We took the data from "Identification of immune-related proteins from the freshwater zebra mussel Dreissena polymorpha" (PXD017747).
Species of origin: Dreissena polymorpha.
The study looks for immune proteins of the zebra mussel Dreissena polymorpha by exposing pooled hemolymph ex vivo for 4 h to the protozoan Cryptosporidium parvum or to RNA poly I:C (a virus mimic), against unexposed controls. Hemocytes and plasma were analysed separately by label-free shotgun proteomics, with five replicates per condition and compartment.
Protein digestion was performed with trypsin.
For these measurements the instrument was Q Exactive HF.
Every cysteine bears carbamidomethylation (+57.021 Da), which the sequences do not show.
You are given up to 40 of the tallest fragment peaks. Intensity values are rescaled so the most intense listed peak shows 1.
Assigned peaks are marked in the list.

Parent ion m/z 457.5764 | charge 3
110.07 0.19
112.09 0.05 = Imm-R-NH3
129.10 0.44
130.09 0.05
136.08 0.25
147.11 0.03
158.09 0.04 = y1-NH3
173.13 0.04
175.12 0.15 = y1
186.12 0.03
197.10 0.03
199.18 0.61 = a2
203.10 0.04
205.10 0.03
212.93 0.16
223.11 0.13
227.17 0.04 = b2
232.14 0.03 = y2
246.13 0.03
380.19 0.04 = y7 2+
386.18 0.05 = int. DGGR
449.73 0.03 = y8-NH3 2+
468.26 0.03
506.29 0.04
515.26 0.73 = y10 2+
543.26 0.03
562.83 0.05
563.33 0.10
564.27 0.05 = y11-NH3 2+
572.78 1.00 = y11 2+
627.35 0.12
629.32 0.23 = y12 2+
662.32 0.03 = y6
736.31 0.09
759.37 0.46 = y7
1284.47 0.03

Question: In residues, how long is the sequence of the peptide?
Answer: 13 residues long.

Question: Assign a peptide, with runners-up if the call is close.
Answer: {"LIDGGRPSQSQGR": "high, 99%"}

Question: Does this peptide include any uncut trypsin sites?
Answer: Missed sites: 0.

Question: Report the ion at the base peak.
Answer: m/z 572.78 = y11 2+; the last 11 residues (DGGRPSQSQGR), charge 2+.